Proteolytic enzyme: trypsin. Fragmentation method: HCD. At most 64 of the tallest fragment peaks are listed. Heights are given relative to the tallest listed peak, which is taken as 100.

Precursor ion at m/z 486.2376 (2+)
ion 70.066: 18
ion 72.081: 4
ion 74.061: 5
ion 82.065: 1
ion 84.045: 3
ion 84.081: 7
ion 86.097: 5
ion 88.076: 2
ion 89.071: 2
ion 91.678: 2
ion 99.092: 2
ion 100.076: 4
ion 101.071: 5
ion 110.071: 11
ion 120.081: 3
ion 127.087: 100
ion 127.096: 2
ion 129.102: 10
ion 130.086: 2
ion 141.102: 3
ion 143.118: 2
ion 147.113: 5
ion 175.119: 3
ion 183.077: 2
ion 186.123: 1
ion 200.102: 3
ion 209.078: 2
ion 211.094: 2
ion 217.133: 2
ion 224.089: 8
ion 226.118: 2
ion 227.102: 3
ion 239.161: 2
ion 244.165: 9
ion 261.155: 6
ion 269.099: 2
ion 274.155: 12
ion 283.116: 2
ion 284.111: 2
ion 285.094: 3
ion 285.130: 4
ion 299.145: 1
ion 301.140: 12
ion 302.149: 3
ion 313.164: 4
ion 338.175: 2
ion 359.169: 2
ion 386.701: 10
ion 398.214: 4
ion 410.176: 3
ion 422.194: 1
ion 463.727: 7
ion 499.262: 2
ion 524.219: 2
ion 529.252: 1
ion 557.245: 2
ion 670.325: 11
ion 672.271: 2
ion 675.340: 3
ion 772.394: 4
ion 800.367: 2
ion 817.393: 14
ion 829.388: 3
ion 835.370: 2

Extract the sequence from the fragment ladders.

With a charge of 2+, the precursor at m/z 486.2376 amounts to 970.461 Da as a neutral molecule.

With water plus a proton (19.018) as the starting point, the y ladder from the C-terminus reads:
y1 147.113: +128.095 = K
y2 261.155: +114.042 = N
y3 398.214: +137.059 = H
y4 499.262: +101.048 = T
y6 670.325: +171.063 = a gap, perhaps G + N
y7 817.393: +147.068 = F
How far from the last y ion to MH+? 154.07 = P with the terminal +57.02

b ions in order from the N-terminus, measured from a proton (1.007):
b ion 302.149: +301.142 = a gap that this step does not resolve
b ion 359.169: +57.020 = G

Joining the ladders at b 359.169 and y 499.262: 114.04 = N

[Carbamidomethyl]-PFGNTHNK, calculated mass 970.462 Da, is the peptide that was matched.

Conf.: 85%
Matched peaks:
- a1, 127.087
- immonium P, 70.066
- y7, 817.393
- a2, 274.155
- y6, 670.325
- immonium H, 110.071
- y1-H2O, 129.102
- immonium K-NH3, 84.081
- y2, 261.155
- immonium T, 74.061
- y1, 147.113
- y3, 398.214
- immonium F, 120.081
- b2, 302.149
- int. GNTH, 410.176
- y1-NH3, 130.086
- y7-NH3, 800.367
- b3, 359.169
- y4, 499.262